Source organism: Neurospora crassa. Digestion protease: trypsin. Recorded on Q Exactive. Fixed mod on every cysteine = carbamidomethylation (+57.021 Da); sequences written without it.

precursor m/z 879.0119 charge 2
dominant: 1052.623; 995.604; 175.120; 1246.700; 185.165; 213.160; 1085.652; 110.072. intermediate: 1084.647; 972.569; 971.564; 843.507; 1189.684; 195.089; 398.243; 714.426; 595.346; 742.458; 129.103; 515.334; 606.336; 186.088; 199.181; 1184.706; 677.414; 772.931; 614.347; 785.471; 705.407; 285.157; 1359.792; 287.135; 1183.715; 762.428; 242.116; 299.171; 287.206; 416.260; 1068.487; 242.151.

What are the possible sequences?
1. IVGQLGHGPLAAQLINR (confidence 99%)

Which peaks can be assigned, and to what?
175.120 -> y1 | 515.334 -> y4 | 714.426 -> y6 | 785.471 -> y7 | 995.604 -> y9 | 1052.623 -> y10 | 1189.684 -> y11 | 595.346 -> y11²⁺ | 1246.700 -> y12 | 1359.792 -> y13 | 772.931 -> y15²⁺ | 213.160 -> b2 | 398.243 -> b4 | 705.407 -> b7 | 762.428 -> b8 | 972.569 -> b10 | 185.165 -> a2 | 677.414 -> a7 | 186.088 -> int GQ | 195.089 -> int GH | 242.151 -> int QL | 285.157 -> int VGQ | 299.171 -> int GQL | 110.072 -> immonium H

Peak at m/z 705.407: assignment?
It is b7 at m/z 705.407: the first 7 residues (IVGQLGH), charge 1+.

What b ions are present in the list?
b2, b4, b7, b8 and b10.

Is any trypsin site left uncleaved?
Missed cleavages: none.

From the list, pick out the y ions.
y1, y4, y6, y7, y9, y10, y11, y12, y13 and y15.